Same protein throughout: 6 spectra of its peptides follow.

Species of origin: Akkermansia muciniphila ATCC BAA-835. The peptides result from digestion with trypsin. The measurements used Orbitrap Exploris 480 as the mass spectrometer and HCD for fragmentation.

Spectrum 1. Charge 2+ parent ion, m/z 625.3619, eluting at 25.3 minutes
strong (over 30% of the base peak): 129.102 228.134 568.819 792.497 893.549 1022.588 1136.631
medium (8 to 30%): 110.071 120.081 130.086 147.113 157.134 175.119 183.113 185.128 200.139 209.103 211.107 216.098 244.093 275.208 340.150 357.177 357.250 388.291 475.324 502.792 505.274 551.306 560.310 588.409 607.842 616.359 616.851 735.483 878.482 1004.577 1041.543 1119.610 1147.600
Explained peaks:
Imm-F: 120.081
y1-H2O: 129.102
y1-NH3: 130.086
y1: 147.113
a2: 200.139
b2-NH3: 211.107
NE-CO internal: 216.098
b2: 228.134
NE internal: 244.093
y2: 275.208
b3-NH3: 340.150
b3: 357.177
y3: 388.291
y4: 475.324
y9-H2O^2: 502.792
y10-NH3^2: 560.310
y10^2: 568.819
y5: 588.409
p-H2O^2: 616.359
p-NH3^2: 616.851
y6: 735.483
y7: 792.497
y8: 893.549
y9-H2O: 1004.577
y9: 1022.588
y10-NH3: 1119.610
y10: 1136.631
Sequence: LNETGFLSLKK [secure]

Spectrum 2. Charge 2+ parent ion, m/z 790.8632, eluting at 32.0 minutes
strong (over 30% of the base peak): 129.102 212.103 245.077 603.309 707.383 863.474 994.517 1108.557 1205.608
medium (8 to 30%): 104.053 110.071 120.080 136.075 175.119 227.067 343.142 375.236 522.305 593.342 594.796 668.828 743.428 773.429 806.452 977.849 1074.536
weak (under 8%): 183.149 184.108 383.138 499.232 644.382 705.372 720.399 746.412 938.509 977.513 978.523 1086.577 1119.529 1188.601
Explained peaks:
Imm-M: 104.053
Imm-F: 120.080
y1: 175.119
PN-CO internal: 184.108
PN internal: 212.103
b2-H2O: 227.067
b2: 245.077
MPN internal: 343.142
y3: 375.236
PNMGV internal: 499.232
y4: 522.305
y5: 593.342
y11-NH3^2: 594.796
y11^2: 603.309
y12^2: 668.828
y6: 707.383
y7: 806.452
y8: 863.474
y9: 994.517
y10: 1108.557
y11: 1205.608
Sequence: EDMPNMGVNAFTVR [secure]

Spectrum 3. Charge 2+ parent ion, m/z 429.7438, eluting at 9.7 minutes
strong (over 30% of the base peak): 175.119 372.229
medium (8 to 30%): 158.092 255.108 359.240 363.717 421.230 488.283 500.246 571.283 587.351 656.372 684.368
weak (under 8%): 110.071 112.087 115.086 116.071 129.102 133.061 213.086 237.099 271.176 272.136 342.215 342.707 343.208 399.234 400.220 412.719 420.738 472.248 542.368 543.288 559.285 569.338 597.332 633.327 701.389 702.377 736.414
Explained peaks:
Imm-R-NH3: 112.087
y1-NH3: 158.092
y1: 175.119
b2-NH3: 255.108
y2-NH3: 271.176
b2: 272.136
y3-NH3: 342.215
a3: 343.208
y3: 359.240
y6-NH3^2: 363.717
y6^2: 372.229
p-H2O^2: 420.738
p-NH3^2: 421.230
a4: 472.248
y4: 488.283
b4: 500.246
a5: 543.288
y5-H2O: 569.338
b5: 571.283
y5: 587.351
a6: 656.372
b6: 684.368
Sequence: DRVEALR [secure]

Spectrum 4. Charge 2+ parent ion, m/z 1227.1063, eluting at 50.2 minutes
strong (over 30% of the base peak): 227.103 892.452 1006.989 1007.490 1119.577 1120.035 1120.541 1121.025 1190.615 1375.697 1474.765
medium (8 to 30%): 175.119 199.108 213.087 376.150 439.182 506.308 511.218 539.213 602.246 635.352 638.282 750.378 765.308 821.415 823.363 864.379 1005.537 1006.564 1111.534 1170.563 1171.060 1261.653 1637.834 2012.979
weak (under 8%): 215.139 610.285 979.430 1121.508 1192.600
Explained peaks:
y1: 175.119
TP internal: 199.108
PD internal: 213.087
b2: 215.139
PE internal: 227.103
PDY internal: 376.150
PEPD internal: 439.182
y4: 506.308
PDYY internal: 539.213
PEPDY internal: 602.246
y5: 635.352
PDYYV internal: 638.282
y6: 750.378
PEPDYY internal: 765.308
y7: 821.415
y8: 892.452
y9: 1005.537
y18^2: 1006.989
y18^2 13C: 1007.490
y10: 1119.577
y20^2: 1120.035
y20^2 13C: 1120.541
y21^2: 1170.563
y21^2 13C: 1171.060
y11: 1190.615
y12: 1261.653
y13: 1375.697
y14: 1474.765
y15: 1637.834
y18: 2012.979
Sequence: ITPEPDYYVNAANLAADEFLAR [secure]

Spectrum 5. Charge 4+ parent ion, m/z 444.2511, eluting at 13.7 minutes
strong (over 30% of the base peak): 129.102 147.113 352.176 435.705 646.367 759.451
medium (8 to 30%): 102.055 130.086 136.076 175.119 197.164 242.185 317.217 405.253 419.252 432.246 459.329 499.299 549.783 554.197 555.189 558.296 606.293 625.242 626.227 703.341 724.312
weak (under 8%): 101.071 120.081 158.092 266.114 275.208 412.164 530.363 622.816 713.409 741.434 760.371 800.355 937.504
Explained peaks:
Imm-E: 102.055
y1-H2O: 129.102
y1-NH3: 130.086
Imm-Y: 136.076
y1: 147.113
b2: 242.185
y2: 275.208
b7^2: 419.252
y4: 459.329
y5: 530.363
b9-NH3^2: 549.783
b9^2: 558.296
b10^2: 622.816
y8: 937.504
Sequence: KLERNPVYDEAALKK [secure]

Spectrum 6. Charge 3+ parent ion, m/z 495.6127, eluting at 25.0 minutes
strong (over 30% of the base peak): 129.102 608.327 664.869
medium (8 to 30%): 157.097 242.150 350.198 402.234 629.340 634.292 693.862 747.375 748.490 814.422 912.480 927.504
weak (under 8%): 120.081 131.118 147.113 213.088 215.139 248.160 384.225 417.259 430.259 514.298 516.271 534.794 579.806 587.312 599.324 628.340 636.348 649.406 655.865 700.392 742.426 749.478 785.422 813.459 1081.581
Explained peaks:
Imm-F: 120.081
a2: 129.102
y1: 147.113
b2: 157.097
PD internal: 213.088
y2: 248.160
y4-H2O: 384.225
y4: 402.234
LFR internal: 417.259
y10^2: 534.794
y6: 587.312
y11-H2O^2: 599.324
y11^2: 608.327
y12-H2O^2: 655.865
y12^2: 664.869
y7: 700.392
b7: 785.422
y9: 912.480
Sequence: GVLFRPDIANPGTK [secure]

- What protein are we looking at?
  Alpha-2-macroglobulin domain protein (Amuc_1565, B2ULJ9).